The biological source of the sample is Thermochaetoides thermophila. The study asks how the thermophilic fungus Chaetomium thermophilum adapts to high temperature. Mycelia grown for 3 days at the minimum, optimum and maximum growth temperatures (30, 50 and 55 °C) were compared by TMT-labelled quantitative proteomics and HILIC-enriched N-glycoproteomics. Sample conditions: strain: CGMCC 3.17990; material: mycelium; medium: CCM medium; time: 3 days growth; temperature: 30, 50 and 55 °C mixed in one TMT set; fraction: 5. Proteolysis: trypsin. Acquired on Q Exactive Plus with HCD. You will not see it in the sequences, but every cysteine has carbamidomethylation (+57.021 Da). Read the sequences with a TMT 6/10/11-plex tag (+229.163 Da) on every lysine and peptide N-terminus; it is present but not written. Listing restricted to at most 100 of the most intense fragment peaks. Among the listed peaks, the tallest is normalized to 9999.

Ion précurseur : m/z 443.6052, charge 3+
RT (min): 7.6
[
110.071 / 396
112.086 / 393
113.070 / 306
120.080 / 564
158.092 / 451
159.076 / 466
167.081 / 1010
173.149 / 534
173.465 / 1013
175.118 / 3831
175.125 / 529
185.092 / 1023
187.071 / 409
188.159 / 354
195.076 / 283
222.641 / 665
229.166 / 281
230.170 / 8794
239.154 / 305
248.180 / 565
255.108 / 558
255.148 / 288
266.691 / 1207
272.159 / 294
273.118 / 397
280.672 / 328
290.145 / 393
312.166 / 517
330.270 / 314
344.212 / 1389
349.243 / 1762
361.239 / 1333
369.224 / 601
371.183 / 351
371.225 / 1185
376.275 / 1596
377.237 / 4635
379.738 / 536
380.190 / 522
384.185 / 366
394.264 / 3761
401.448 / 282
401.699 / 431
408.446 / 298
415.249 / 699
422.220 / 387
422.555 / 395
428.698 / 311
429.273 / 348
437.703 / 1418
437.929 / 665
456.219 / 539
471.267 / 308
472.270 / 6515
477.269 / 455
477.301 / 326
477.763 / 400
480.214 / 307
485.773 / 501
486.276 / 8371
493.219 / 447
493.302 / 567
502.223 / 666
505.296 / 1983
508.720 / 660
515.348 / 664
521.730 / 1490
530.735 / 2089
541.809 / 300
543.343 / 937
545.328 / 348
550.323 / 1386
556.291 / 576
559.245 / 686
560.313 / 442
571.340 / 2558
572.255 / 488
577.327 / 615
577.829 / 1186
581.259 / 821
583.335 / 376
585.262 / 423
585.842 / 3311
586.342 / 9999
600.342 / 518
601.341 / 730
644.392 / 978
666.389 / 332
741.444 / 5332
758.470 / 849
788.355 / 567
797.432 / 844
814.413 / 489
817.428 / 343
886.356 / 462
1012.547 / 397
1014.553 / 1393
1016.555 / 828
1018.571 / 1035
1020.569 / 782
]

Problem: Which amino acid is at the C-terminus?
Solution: K = lysine.

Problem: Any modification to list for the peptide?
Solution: No.

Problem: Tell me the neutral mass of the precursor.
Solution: M = (m/z − 1.00728) × 3 = 1327.794 Da.

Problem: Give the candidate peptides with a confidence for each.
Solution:
1. NQVPERK - very likely, 95%

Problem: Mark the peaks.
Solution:
y1	376.275
y2^2	266.691
y4	758.470
y4^2	379.738
y5^2	429.273
y6^2	493.302
b1	344.212
b2	472.270
b3	571.340
b5	797.432
b6^2	477.269
y2-17	515.348
y3-17	644.392
y4-17	741.444
y4-17^2	371.225
a3	543.343
parent-17^3	437.929
imm. R-17	112.086
tag ion	230.170

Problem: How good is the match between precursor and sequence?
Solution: Expected m/z 443.6065; deviation -3.0 ppm.